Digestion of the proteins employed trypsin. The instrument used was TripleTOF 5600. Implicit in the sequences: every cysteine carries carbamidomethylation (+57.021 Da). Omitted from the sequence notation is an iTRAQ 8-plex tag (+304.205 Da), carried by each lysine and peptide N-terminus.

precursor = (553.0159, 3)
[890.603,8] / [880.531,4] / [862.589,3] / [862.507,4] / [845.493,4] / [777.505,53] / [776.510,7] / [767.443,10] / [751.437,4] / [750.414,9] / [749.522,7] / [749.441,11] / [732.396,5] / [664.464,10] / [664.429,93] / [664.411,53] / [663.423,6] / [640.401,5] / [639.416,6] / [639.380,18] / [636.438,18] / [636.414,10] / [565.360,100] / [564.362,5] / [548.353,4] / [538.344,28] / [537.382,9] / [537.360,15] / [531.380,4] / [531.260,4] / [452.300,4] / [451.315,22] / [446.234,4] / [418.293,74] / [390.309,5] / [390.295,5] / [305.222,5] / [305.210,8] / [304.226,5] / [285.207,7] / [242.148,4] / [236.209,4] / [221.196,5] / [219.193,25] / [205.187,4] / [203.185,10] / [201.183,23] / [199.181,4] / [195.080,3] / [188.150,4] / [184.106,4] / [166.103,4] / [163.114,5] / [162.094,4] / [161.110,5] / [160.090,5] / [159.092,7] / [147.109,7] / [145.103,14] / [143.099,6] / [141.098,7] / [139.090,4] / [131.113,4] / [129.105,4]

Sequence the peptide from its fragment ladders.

Given a precursor m/z of 553.0159 and a charge of 3+, the neutral mass equals 1656.026 Da.

Start at 19.018 (water plus a proton) and follow the y series from the C-terminus:
y1 451.315: +432.297 = K(+304.21)
y2 538.344: +87.029 = S
y3 639.380: +101.036 = T
y4 767.443: +128.063 = Q
y5 880.531: +113.088 = L/I
Final y -> MH+: 776.50 = a gap (residues unknown)

The b series goes from the N-terminus, and its starting value is a proton (1.007):
b1 418.293: +417.286 = L/I with the terminal +304.21
b2 565.360: +147.067 = F
b3 664.429: +99.069 = V
b4 777.505: +113.076 = L/I
b5 890.603: +113.098 = L/I

We match the spectrum to LFVLLQTSK, calculated mass 1656.044 Da. The mass differences alone cannot distinguish L from I.

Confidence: confident
Matched peaks: {"242.148": "int. LQ", "305.210": "intact tag", "390.295": "a1+", "418.293": "b1+", "451.315": "y1+", "537.360": "a2+", "538.344": "y2+", "565.360": "b2+", "636.438": "a3+", "639.380": "y3+", "664.429": "b3+", "749.441": "y4-H2O+", "750.414": "y4-NH3+", "767.443": "y4+", "777.505": "b4+", "862.507": "y5-H2O+", "880.531": "y5+", "890.603": "b5+"}